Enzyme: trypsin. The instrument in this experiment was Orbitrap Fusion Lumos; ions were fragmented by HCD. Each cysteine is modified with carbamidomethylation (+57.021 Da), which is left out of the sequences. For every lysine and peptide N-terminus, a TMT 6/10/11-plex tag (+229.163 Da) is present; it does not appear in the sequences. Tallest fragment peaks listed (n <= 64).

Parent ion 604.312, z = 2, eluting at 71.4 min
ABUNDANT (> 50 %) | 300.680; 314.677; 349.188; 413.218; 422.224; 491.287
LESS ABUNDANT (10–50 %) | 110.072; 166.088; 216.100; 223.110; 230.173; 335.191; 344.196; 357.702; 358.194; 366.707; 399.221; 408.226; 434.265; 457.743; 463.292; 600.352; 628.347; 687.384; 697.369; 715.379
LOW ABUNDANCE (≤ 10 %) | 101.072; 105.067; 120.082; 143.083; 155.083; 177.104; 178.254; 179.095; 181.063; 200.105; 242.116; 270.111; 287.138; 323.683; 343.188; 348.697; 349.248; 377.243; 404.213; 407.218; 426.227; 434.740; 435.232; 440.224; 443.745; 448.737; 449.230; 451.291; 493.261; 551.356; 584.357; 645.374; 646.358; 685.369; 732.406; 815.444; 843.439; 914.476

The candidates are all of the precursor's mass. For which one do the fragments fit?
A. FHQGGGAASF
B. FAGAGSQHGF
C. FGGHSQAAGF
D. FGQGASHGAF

C. The matched b and y ions number 3 for A, 4 for B, 13 for C and 5 for D.

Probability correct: 0.99
Labelled peaks: 101.072 imm Q; 110.072 imm H; 120.082 imm F; 143.083 int AA; 166.088 y1; 200.105 int QA; 216.100 int SQ; 223.110 y2; 230.173 intact tag; 287.138 int SQA; 349.188 b5-18^2+; 349.248 a1; 358.194 b5^2+; 377.243 b1; 413.218 b6-18^2+; 422.224 b6^2+; 434.265 b2; 448.737 b7-18^2+; 449.230 b7-17^2+; 457.743 b7^2+; 463.292 a3; 491.287 b3; 493.261 b8^2+; 600.352 a4; 628.347 b4; 687.384 a5; 697.369 b5-18; 715.379 b5; 815.444 a6; 843.439 b6; 914.476 b7